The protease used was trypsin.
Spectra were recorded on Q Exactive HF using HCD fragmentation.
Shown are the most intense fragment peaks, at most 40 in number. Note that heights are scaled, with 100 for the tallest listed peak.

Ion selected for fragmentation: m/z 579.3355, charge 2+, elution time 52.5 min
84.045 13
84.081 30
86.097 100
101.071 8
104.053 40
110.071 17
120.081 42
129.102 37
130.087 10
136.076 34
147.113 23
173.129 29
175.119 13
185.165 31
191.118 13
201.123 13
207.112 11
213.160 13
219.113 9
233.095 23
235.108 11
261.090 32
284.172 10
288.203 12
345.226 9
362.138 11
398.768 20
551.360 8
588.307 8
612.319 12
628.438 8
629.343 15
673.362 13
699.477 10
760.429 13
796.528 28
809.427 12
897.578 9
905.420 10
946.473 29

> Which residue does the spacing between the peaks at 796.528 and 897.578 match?
Measured gap 101.050 versus residue mass 101.048: a match to threonine (T).

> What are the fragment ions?
84.05 (E-H2O immonium); 84.08 (K-NH3 immonium); 86.10 (L/I immonium); 104.05 (M immonium); 129.10 (y1-H2O); 130.09 (y1-NH3); 147.11 (y1); 185.17 (int LV-CO); 213.16 (int LV); 233.10 (a2); 261.09 (b2); 362.14 (b3); 398.77 (y8^2+); 628.44 (y6); 699.48 (y7); 796.53 (y8); 897.58 (y9)

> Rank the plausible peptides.
* METPAGLVLVK (confidence 0.99)